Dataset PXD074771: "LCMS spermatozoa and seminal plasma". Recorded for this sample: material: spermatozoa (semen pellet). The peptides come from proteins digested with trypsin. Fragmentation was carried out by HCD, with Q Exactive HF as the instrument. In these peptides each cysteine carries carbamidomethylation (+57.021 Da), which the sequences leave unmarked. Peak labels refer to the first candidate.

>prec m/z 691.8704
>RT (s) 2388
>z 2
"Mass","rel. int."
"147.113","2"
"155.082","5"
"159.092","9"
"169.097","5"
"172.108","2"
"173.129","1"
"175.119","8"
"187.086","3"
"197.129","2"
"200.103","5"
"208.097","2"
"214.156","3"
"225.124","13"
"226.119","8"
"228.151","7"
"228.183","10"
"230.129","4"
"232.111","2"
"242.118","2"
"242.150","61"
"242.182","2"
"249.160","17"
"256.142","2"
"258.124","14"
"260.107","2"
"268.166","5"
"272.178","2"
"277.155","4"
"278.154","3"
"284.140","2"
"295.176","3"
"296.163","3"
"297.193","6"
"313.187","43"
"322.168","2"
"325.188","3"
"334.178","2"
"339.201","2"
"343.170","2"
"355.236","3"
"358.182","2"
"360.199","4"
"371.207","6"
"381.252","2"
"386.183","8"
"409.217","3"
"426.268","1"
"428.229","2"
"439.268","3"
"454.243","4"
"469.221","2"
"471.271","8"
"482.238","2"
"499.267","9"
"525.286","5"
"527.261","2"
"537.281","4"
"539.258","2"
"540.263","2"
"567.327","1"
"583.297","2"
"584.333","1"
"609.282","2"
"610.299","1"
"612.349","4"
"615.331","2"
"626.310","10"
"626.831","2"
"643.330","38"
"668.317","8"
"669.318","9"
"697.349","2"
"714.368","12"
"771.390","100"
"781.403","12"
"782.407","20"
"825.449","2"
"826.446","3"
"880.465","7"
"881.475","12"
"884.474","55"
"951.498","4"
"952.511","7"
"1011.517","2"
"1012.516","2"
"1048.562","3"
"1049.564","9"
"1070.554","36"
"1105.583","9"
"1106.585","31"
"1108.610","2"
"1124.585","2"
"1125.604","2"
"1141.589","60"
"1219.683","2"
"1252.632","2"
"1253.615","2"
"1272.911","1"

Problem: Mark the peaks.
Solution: y1 (175.119) | y3 (360.199) | y5 (643.330) | y6 (714.368) | y7 (771.390) | y8 (884.474) | y9 (1070.554) | y10 (1141.589) | b2 (242.150) | b3 (313.187) | b4 (499.267) | b5 (612.349) | y3-17 (343.170) | y5-17 (626.310) | y9-17^2+ (527.261) | y11-17 (1252.632) | b2-17 (225.124) | b3-18 (295.176) | b3-17 (296.163) | b4-17 (482.238) | a2 (214.156) | a4 (471.271) | int(AP) (169.097) | int(QA-28) (172.108) | int(QA) (200.103) | int(GAP) (226.119) | int(AW-28) (230.129) | int(PW-28) (256.142) | int(AW) (258.124) | int(PW) (284.140) | int(LGAP) (339.201) | int(AWL) (371.207) | int(QAW) (386.183) | int(AWLG) (428.229) | int(PWGQ) (469.221) | imm(W) (159.092)

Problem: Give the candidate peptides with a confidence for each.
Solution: LQAWLGAPWGQR, probability 0.99
Probable second peptide in the scan: YLGPAVLMQAYR [z=2] - b2 (277.155) | b3 (334.178) | y3 (409.217) | y4 (537.281) | y5 (668.317) | y6 (781.403) | y7 (880.465) | y9 (1048.562) | y10 (1105.583)